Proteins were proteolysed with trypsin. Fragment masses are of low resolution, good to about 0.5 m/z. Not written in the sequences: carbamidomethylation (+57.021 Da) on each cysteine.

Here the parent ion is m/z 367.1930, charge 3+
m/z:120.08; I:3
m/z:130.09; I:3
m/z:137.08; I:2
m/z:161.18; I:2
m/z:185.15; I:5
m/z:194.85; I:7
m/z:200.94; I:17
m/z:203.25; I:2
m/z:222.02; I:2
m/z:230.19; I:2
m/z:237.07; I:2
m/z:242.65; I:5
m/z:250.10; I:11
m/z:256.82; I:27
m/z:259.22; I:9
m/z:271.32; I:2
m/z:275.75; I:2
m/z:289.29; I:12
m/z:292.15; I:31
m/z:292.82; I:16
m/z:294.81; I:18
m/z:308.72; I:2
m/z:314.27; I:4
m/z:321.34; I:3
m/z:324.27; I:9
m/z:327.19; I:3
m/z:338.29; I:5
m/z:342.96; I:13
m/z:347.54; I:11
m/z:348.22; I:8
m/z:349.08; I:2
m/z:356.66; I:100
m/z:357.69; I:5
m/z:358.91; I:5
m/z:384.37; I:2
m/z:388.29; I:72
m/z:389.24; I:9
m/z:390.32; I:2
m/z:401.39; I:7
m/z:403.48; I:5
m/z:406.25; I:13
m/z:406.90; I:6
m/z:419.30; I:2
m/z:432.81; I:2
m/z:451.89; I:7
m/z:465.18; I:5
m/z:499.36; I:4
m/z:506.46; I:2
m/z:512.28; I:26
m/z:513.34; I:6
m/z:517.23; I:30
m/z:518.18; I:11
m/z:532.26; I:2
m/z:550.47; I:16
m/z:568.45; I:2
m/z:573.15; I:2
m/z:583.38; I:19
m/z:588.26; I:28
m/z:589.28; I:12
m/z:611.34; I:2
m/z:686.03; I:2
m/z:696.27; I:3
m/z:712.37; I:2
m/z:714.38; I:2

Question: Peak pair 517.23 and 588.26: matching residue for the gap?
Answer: They sit 71.03 apart, and that matches alanine (A) (residue mass 71.04).

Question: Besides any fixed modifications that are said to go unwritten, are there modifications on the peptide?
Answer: None to report.

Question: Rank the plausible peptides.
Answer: HVFQAEVNR
Match confidence: 99%
Other possibilities: none

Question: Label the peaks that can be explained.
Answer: 120.08 = immonium F; 256.82 = b_4(2+); 259.22 = y_4(2+); 289.29 = y_2; 292.15 = b_5(2+); 294.81 = y_5(2+); 356.66 = b_6(2+); 358.91 = y_6(2+); 384.37 = b_3; 388.29 = y_3; 389.24 = y_3 13C; 406.25 = b_7(2+); 512.28 = b_4; 513.34 = b_4 13C; 517.23 = y_4; 518.18 = y_4 13C; 583.38 = b_5; 588.26 = y_5; 589.28 = y_5 13C; 712.37 = b_6